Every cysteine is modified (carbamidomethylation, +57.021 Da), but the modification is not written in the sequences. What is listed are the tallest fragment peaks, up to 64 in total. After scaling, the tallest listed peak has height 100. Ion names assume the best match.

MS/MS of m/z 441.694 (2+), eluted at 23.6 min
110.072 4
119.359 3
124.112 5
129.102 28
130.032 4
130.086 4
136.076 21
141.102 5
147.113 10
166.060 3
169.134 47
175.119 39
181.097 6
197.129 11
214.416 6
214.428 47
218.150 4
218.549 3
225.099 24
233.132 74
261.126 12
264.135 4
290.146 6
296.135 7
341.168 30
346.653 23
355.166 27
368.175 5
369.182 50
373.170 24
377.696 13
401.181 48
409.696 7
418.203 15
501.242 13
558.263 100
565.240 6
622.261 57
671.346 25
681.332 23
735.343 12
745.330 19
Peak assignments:
- y1 +R, 175.119
- y2 +D, 290.146
- y3 +Q, 418.203
- y4 +M(ox), 565.240
- y5 +G, 622.261
- y6 +L, 735.343
- y6++, 368.175
- b2 +M(ox)L, 261.126
- y3-NH3, 401.181
- y4-CH4SO, 501.242
- y5-CH4SO, 558.263
- y6-CH4SO, 671.346
- b2-CH4SO, 197.129
- a2, 233.132
- prec-CH4SO++, 409.696
Suggested sequence: M(ox)LGM(ox)QDR (high)
PTMs: oxidation on M1 and oxidation on M4
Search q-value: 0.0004
Protein: Iron-sulfur cluster carrier protein (NAMH_0347, B9L812)
Observed mass: 881.373 Da
Stretches of unproven order: none

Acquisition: The biological source of the sample is Nautilia sp. PV-1. Enzymatic digestion was performed using trypsin. MS used: Q Exactive HF.